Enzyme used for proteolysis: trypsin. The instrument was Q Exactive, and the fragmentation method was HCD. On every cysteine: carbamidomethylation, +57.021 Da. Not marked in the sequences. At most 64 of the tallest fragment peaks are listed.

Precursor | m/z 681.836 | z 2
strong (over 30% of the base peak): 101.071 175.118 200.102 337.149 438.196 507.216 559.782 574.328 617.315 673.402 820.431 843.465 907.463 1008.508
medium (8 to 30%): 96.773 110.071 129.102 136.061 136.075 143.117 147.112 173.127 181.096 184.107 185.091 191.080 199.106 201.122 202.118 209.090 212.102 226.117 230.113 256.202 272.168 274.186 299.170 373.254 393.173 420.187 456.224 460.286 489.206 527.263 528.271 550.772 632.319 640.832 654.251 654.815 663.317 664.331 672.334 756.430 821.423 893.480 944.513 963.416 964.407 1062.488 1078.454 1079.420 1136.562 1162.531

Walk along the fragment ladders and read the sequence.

The precursor at m/z 681.836 with charge 2+ has a neutral mass of 1361.657 Da.

y series (read from the C-terminus; start 19.018, water plus a proton):
y1 175.118: +156.100 = R
y2 274.186: +99.068 = V
y3 373.254: +99.068 = V
y4 460.286: +87.032 = S
y5 574.328: +114.042 = N
y6 673.402: +99.074 = V
y7 820.431: +147.029 = M(+15.99)
y8 907.463: +87.032 = S
y9 1008.508: +101.045 = T
y10 1136.562: +128.054 = Q
Last y ion to MH+: 226.10 = tentatively E + P, order unknown

Sequence with mass gaps: <gap 226.10>QTSM(ox)VNSVVR.

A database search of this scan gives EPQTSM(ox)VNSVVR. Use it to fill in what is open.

226.10 = EP (calculated 226.095)
Peptide mass: 1361.661 Da (calculated).

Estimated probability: 99%
Peak assignments:
| m/z | ion |
|---|---|
| 101.071 | imm. Q |
| 175.118 | y1 |
| 199.106 | a2 |
| 202.118 | int. QT-CO |
| 209.090 | b2-H2O |
| 212.102 | int. QT-H2O |
| 226.117 | int. PQ |
| 230.113 | int. QT |
| 274.186 | y2 |
| 337.149 | b3-H2O |
| 373.254 | y3 |
| 438.196 | b4-H2O |
| 460.286 | y4 |
| 559.782 | y10-H2O²⁺ |
| 574.328 | y5 |
| 617.315 | y11²⁺ |
| 673.402 | y6 |
| 756.430 | y7-CH4SO |
| 820.431 | y7 |
| 843.465 | y8-CH4SO |
| 907.463 | y8 |
| 944.513 | y9-CH4SO |
| 1008.508 | y9 |
| 1136.562 | y10 |